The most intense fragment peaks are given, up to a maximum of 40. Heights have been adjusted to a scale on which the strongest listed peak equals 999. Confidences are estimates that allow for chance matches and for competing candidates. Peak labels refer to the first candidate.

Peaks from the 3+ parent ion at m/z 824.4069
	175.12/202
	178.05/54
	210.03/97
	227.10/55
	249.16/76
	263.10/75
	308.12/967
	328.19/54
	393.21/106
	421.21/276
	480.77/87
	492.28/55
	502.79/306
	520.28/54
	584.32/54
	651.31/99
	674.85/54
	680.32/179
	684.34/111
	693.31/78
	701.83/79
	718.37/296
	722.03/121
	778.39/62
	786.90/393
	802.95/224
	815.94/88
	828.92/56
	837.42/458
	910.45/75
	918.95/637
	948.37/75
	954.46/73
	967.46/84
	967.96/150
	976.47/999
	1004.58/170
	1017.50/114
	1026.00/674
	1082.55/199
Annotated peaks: 175.12 = y_1; 308.12 = b_3; 328.19 = int(LVD); 393.21 = a_4; 421.21 = b_4; 492.28 = a_5; 502.79 = y_8^2; 520.28 = b_5; 674.85 = y_11^2; 718.37 = y_12^2; 722.03 = y_18^3; 778.39 = y_13-17^2; 786.90 = y_13^2; 828.92 = y_14-17^2; 837.42 = y_14^2; 910.45 = y_15-17^2; 918.95 = y_15^2; 967.46 = y_16-18^2; 967.96 = y_16-17^2; 976.47 = y_16^2; 1017.50 = y_17-17^2; 1026.00 = y_17^2; 1082.55 = y_18^2
Candidate: SGYLVDYTHSQTDTPRFTNIR [near certain, 99%]
PTMs: none
Calculated mass: 2470.1877 Da
Bond coverage: 10 of 20
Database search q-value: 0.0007
Protein match: Putative Iron(III) dicitrate transport protein FecA (NITINOP_1884, A0A0S4KUJ1)
Protein's organism: Candidatus Nitrospira
Precursor neutral mass: 2470.199 Da

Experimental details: Sample species: Candidatus Nitrospira inopinata. Digestion of the proteins employed trypsin. Which instrument and fragmentation? Q Exactive HF and HCD.